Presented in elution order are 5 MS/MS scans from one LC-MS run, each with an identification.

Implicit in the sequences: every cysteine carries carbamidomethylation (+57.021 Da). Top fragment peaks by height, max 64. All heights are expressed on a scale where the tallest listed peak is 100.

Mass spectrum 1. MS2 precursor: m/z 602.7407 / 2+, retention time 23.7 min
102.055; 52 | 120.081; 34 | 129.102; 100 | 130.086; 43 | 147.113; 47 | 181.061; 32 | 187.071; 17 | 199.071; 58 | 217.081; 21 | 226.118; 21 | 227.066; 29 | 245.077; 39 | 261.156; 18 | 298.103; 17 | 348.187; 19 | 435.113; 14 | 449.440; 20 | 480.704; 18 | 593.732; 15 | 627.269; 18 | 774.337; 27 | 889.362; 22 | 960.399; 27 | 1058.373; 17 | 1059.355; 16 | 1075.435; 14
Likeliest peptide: EDADFQESNK, carrying a sodium ion in place of a proton (+21.982 Da) at an undetermined site - 90%
Annotated peaks: 129.102 = y1-H2O, 102.055 = a1, 147.113 = y1, 130.086 = y1-NH3, 245.077 = b2, 120.081 = immonium F, 227.066 = b2-H2O, 960.399 = y8, 774.337 = y6, 889.362 = y7, 217.081 = a2, 348.187 = y3, 627.269 = y5, 261.156 = y2, 480.704 = y8^2+, 187.071 = internal DA, 298.103 = b3-H2O, 1058.373 = b9, 593.732 = parent-H2O^2+, 1075.435 = y9

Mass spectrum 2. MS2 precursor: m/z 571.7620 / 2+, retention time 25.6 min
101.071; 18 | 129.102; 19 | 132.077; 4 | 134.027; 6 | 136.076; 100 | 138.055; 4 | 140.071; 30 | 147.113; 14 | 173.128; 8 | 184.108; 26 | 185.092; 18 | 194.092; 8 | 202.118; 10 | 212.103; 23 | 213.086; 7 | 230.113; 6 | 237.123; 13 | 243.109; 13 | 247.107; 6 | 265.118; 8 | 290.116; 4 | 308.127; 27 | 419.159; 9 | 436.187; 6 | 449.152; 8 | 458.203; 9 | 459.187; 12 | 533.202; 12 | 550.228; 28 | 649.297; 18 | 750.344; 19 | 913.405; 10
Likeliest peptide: QTYTVNQ[Deamidated]CK - 98%
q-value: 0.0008 | Stretches of unproven order: Q1-T2, Q7-C8
Annotated peaks: 136.076 = immonium Y, 550.228 = y4, 212.103 = b2-H2O, 750.344 = y6, 129.102 = y1-H2O, 101.071 = a1, 649.297 = y5, 147.113 = y1, 237.123 = internal TY-CO, 533.202 = y4-NH3, 913.405 = y7, 202.118 = a2, 419.159 = y3-NH3, 265.118 = internal TY, 213.086 = b2-NH3, 230.113 = b2, 247.107 = internal TY-H2O, 436.187 = y3, 290.116 = y2-NH3

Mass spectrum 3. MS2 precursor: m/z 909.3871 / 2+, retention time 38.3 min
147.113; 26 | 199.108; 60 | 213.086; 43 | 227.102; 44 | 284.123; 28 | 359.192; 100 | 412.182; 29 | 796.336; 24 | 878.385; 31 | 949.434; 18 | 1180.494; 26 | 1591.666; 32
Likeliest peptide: PEPDAQCAAFQEDPDK - 90%
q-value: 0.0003 | Stretches of unproven order: P1-E2, P3-Q6, C7-A8, F10-D13, P14-D15
Annotated peaks: 359.192 = y3, 199.108 = a2, 227.102 = b2, 213.086 = internal PD, 1591.666 = y14, 878.385 = y7, 412.182 = internal PDAQ, 284.123 = internal PDA, 1180.494 = y10, 147.113 = y1, 796.336 = y14^2+, 949.434 = y8

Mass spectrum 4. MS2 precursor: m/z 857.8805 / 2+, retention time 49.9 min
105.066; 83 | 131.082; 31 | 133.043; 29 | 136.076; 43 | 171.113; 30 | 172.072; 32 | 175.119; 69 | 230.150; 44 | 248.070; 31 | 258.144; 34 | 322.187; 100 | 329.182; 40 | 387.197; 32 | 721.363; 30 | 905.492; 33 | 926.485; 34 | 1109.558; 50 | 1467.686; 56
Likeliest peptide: SCPTCSTSLLNGDFR - 90%
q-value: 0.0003 | Stretches of unproven order: S1-C2, P3-C5, S6-L9, L10-D13
Annotated peaks: 322.187 = y2, 175.119 = y1, 1467.686 = y13, 1109.558 = y10, 172.072 = internal NG, 248.070 = b2, 721.363 = y6, 133.043 = immonium C(cam)

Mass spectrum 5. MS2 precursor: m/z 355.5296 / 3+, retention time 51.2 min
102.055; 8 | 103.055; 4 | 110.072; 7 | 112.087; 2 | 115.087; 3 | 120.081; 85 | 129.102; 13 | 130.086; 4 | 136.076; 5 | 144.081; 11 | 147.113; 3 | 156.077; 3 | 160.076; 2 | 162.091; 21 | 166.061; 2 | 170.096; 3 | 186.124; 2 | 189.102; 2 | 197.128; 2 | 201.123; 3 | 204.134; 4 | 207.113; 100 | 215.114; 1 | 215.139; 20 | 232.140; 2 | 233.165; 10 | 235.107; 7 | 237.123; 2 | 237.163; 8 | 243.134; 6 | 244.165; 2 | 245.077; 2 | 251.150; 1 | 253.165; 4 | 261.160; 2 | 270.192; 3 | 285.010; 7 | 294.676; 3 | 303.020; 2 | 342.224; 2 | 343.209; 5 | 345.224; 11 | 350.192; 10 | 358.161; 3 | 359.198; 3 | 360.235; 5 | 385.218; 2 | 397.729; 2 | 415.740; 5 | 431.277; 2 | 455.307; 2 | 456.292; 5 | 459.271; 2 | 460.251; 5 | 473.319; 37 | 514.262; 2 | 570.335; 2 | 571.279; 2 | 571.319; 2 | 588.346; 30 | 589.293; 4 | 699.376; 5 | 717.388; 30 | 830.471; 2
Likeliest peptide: SFLEDLRGK - 99%
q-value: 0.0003 | Stretches of unproven order: S1-F2
Annotated peaks: 207.113 = a2, 120.081 = immonium F, 473.319 = y4, 588.346 = y5, 717.388 = y6, 215.139 = internal LE-CO, 129.102 = y1-H2O, 350.192 = y6-H2O^2+, 233.165 = internal FL-CO, 237.163 = y4^2+, 102.055 = immonium E, 235.107 = b2, 243.134 = internal LE, 415.740 = y7^2+, 360.235 = y3, 699.376 = y6-H2O, 343.209 = y3-NH3, 456.292 = y4-NH3, 130.086 = y1-NH3, 204.134 = y2, 147.113 = y1, 294.676 = y5^2+, 358.161 = internal LED, 270.192 = internal LR, 359.198 = y6^2+, 571.319 = y5-NH3, 830.471 = y7, 342.224 = y3-H2O, 186.124 = y2-H2O, 261.160 = internal FL, 245.077 = internal ED, 385.218 = internal DLR, 514.262 = internal EDLR, 112.087 = immonium R-NH3, 455.307 = y4-H2O, 570.335 = y5-H2O

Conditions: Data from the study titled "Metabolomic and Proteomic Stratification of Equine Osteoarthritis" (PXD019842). This sample is of Equus caballus origin. Experimental condition: material: synovial fluid; extract: ProteoMiner depleted. Enzyme used for proteolysis: trypsin. Instrument = Q Exactive.